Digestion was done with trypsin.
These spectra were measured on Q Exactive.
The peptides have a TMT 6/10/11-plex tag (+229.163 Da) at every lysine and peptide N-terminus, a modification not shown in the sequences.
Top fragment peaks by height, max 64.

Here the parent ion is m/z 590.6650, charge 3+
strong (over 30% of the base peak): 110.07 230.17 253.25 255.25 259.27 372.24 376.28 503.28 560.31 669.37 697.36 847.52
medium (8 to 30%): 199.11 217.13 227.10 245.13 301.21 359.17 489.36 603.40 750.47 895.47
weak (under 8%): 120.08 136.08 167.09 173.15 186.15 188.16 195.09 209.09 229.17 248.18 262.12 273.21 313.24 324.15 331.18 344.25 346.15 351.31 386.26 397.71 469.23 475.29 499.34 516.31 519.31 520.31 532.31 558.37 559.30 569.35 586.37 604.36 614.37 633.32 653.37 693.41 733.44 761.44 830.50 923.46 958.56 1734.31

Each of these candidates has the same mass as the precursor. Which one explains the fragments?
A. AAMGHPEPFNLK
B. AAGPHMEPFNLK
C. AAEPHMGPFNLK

Selected: A, AAMGHPEPFNLK.

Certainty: near certain
Explained peaks: b4 560.31, a5 669.37, H immonium 110.07, b5 697.36, tag ion 230.17, y1 376.28, y5 847.52, b3 503.28, b2 372.24, y3 603.40, y2 489.36, y4 750.47, int PE-CO 199.11, int PF-CO 217.13, b1 301.21, int PE 227.10, int PFN 359.17, int PF 245.13, a7 895.47, a1 273.21, a2 344.25, a3 475.29, b7 923.46, F immonium 120.08, y3-NH3 586.37, int GH-CO 167.09, a4 532.31, int PEP 324.15, y4-NH3 733.44, y6-H2O 958.56, int FN 262.12, b6++ 397.71, int PE-H2O 209.09, y5-NH3 830.50, int GH 195.09